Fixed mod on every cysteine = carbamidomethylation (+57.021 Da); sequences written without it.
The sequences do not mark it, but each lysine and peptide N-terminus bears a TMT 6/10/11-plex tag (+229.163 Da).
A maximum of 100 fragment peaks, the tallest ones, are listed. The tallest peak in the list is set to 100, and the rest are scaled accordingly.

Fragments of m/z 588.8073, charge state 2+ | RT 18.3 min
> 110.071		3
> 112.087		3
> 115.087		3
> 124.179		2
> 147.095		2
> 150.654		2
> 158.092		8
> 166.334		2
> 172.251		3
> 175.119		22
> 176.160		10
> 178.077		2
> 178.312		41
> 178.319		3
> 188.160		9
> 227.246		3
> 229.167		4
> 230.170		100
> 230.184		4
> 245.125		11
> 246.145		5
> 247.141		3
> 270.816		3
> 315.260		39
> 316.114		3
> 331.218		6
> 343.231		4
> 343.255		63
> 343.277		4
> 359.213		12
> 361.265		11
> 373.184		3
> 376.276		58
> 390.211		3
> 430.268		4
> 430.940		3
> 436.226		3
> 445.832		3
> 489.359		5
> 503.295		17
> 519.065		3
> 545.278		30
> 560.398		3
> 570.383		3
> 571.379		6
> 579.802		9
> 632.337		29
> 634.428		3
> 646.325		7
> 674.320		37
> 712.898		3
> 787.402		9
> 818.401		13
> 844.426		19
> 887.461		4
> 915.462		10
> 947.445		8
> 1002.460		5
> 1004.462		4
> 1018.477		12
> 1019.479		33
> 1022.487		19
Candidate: EADEIGASR (prob. 0.99)
Chemical formula: C45[13C]4H82N13[15N]O19 | Precursor error: +1.3 ppm | Matched intensity: 46% | Backbone bonds with an ion: 7 of 8 | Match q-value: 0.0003 | Observed mass: 1175.600 Da | Residues the ladder does not order: A2-D3
Ion assignments: imm. R-NH3 112.087, y1-NH3+ 158.092, y1+ 175.119, tag ion 230.170, y2-NH3+ 245.125, internal ADE 316.114, a1+ 331.218, b1+ 359.213, y4-NH3+ 373.184, y4+ 390.211, y5+ 503.295, b3+ 545.278, prec-H2O++ 579.802, y6+ 632.337, a4+ 646.325, b4+ 674.320, b5+ 787.402, y8+ 818.401, b6+ 844.426, b7+ 915.462

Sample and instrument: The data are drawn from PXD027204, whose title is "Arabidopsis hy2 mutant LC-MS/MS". Species: Arabidopsis thaliana. Sample details: strain: Col-4; material: seedlings; genotype: wild type; medium: half-strength Murashige and Skoog, 1% sucrose, agar; fraction: 5. The proteins had been digested by trypsin. MS2 spectra: HCD, acquired on Orbitrap Fusion Lumos.